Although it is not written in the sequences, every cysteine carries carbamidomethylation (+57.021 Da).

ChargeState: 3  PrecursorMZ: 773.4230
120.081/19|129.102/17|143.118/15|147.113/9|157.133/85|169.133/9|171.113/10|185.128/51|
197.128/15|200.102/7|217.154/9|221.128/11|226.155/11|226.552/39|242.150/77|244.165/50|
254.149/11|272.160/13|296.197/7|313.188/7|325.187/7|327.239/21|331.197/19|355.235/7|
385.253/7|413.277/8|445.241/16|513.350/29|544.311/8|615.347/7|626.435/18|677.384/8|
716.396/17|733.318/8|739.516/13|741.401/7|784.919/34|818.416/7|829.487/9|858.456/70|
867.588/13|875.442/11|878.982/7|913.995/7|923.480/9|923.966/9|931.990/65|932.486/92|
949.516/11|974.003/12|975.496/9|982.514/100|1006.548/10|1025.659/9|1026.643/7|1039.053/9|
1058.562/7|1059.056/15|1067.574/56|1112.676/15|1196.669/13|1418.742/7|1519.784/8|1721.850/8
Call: ALGLTFFSERPGNVLTAVNSPK (very strong)
Error: +1.8 ppm; Matched intensity: 75%; Bond coverage: 16 of 21; Source protein: Serine-pyruvate aminotransferase/archaeal aspartate aminotransferase (Ferpe_0342, H9UAE0); Protein's organism: Fervidobacterium pennivorans; Neutral mass: 2317.247 Da; Order not fixed by the main ion series: A1-L2, E9-R10, P11-V14
Interpreted peaks: 147.113: y1, 244.165: y2, 331.197: y3, 445.241: y4, 544.311: y5, 615.347: y6, 716.396: y7, 829.487: y8, 1196.669: y12, 741.401: y14^2, 784.919: y15^2, 858.456: y16^2, 931.990: y17^2, 982.514: y18^2, 1039.053: y19^2, 1067.574: y20^2, 185.128: b2, 242.150: b3, 355.235: b4, 129.102: y1-H2O, 226.155: y2-H2O, 313.188: y3-H2O, 923.480: y17-NH3^2, 974.003: y18-NH3^2, 1058.562: y20-H2O^2, 1059.056: y20-NH3^2, 878.982: b17-H2O^2, 157.133: a2, 327.239: a4, 143.118: internal LG-CO, 171.113: internal LG, 254.149: internal GLT-H2O, 272.160: internal GLT, 120.081: imm F, 932.486: y17^2 13C

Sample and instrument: Sample: Fervidobacterium pennivorans DSM 9078. Recorded for this sample: strain: DSM 9078; genome: CP003260. Digestion was done with trypsin. Acquired on Orbitrap Exploris 480.